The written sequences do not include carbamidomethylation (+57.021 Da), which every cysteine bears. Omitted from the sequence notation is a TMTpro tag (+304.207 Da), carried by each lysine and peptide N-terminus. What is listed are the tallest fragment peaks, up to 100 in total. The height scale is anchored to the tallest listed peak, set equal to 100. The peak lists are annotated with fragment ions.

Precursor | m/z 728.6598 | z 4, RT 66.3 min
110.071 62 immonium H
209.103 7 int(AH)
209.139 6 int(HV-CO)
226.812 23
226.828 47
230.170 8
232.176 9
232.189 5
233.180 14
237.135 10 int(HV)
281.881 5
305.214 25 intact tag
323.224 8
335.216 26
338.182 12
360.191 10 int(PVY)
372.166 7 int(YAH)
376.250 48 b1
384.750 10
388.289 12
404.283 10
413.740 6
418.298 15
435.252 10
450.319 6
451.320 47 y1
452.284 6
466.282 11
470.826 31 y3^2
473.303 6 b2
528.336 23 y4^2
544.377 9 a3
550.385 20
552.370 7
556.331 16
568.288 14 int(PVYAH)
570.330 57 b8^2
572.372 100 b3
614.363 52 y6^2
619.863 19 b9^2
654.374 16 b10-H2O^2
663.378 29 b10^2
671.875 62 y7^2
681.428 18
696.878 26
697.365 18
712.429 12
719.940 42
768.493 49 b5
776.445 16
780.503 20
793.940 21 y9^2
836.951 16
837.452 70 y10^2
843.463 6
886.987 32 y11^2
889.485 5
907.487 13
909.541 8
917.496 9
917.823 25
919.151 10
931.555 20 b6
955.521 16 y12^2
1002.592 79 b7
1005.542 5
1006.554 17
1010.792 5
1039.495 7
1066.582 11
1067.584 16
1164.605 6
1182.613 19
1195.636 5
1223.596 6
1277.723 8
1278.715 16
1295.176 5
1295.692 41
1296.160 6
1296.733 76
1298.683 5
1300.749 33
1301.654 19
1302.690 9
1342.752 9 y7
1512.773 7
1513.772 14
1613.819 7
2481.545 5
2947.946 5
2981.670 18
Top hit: APVPVYAHVSMIN(+0.98)GDDGKK - 0.99
PTMs: deamidation on N13
Formula: C112[13C]21H214N26[15N]6O37S
Backbone bonds with an ion: 14 of 18
Observed mass: 2910.610 Da

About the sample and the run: The digest was prepared with trypsin. For these measurements the instrument was Orbitrap Fusion Lumos.